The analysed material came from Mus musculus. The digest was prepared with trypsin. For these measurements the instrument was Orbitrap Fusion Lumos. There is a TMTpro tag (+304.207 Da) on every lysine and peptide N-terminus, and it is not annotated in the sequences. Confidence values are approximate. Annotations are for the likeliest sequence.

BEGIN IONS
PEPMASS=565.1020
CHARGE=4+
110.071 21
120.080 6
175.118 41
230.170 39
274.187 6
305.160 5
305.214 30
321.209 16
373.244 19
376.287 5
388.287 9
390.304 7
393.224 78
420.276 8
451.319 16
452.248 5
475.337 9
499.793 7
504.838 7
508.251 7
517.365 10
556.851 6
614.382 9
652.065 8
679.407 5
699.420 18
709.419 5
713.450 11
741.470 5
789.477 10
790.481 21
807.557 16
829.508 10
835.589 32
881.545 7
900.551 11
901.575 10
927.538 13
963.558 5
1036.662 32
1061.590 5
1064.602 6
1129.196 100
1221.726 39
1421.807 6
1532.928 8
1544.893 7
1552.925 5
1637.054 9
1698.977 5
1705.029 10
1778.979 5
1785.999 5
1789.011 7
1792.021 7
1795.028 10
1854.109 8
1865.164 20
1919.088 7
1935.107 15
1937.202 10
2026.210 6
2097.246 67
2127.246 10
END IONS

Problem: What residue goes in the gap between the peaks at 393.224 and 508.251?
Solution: Here the gap is 115.027, a match for aspartate (D) with its residue mass of 115.027.

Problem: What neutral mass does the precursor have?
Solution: Applying (m/z − 1.00728) × 4 yields 2256.379 Da.

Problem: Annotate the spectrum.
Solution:
120.080 immonium F
175.118 y1
305.160 y2-NH3
305.214 tag ion
376.287 a1
393.224 y3
508.251 y4
829.508 internal-PAKID
900.551 internal-PAKIDA
1036.662 b4
1129.196 precursor^2
1221.726 y8
1421.807 y10
1637.054 b7
1854.109 y11
1865.164 b9

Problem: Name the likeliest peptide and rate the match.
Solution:
1. VKAEPAKIDAFR | 99%

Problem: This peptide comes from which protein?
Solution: Phosphoglycerate kinase 1 (Pgk1, P09411), residues 140 to 151.

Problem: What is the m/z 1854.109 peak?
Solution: The peak at m/z 1854.109 belongs to y11, i.e. the last 11 residues (KAEPAKIDAFR), charge 1+.

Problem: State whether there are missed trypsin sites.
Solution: The enzyme failed to cut after K2 and K7, giving a count of 2.

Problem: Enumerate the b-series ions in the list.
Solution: b4, b7 and b9.